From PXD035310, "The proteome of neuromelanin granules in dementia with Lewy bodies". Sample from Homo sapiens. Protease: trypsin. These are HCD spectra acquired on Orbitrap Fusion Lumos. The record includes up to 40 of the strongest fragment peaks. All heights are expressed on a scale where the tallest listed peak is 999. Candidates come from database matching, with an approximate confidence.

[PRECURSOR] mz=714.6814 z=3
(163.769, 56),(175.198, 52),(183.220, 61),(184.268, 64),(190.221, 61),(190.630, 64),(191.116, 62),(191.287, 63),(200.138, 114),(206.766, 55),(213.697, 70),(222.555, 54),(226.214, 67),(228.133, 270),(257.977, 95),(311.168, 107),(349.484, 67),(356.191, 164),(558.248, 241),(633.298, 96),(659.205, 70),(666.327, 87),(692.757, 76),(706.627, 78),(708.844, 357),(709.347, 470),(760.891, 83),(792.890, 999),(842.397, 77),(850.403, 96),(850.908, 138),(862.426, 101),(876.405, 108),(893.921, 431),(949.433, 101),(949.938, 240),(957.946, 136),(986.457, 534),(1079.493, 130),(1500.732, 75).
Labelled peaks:
- y11^2+, 708.844
- y13^2+ +PA, 792.890
- y14^2+ +D, 850.403
- y15^2+ +S, 893.921
- y16^2+ +Q, 957.946
- y17^2+ +G, 986.457
- b2 +[Carbamidomethyl]-LG, 228.133
- b3 +Q, 356.191
- b5 +SD, 558.248
- y13-CH4SO^2+, 760.891
- y16-NH3^2+, 949.433
- a2, 200.138
- y11^2+ isotope, 709.347
- y14^2+ isotope, 850.908
Possible peptides:
  [Carbamidomethyl]-LGQSDPAPLQHQM[Oxidation]DIYQK (35%)
Precursor neutral mass: 2141.022 Da